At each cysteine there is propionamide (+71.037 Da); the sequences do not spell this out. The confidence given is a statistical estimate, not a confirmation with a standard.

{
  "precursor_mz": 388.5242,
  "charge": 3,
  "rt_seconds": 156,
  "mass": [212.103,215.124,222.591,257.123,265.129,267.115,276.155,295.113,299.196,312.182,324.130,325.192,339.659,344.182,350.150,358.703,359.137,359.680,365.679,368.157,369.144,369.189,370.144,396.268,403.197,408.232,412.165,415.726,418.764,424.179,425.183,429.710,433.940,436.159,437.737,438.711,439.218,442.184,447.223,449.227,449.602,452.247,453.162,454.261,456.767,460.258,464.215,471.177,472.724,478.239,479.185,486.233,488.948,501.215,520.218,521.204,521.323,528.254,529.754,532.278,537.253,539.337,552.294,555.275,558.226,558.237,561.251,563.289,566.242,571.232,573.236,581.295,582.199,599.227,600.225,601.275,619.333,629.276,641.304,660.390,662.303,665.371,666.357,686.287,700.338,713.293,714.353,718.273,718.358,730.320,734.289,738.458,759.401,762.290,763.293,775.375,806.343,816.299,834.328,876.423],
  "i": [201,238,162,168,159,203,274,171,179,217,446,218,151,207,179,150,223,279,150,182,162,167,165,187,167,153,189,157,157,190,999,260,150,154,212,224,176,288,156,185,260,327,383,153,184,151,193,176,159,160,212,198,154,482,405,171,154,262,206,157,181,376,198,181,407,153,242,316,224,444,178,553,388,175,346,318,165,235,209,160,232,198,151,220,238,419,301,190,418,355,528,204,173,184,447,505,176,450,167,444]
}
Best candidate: LCTGHEYAAK 0.90
Share of listed intensity explained: 14%
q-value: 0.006
Species: Homo sapiens
Observed mass: 1162.551 Da
Residues the ladder does not order: L1-C2, Y7-K10
Fragment assignments: y_4 (452.247), y_5 (581.295), y_6 (718.358), y_6++ (359.680), y_7 (775.375), y_8 (876.423), y_8++ (438.711), y_5-H2O (563.289), y_6-H2O (700.338), y_8-H2O++ (429.710)

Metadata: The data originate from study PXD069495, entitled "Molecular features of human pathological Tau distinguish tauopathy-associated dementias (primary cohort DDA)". The sample was prepared from Homo sapiens. Pathological Tau was isolated from post-mortem brains of people with different tauopathies (Alzheimer disease, familial AD, chronic traumatic encephalopathy, corticobasal degeneration, Pick's disease, progressive supranuclear palsy, dementia with Lewy bodies) and healthy controls to map disease-specific post-translational modifications. This subset holds data-dependent acquisition runs of sarkosyl-insoluble Tau fractions from Alzheimer disease and chronic traumatic encephalopathy cases. Sample conditions: material: cerebral cortex; clinical group: chronic traumatic encephalopathy; extract: sarkosyl-insoluble fraction. enzyme=trypsin. The peptides were measured on timsTOF Pro.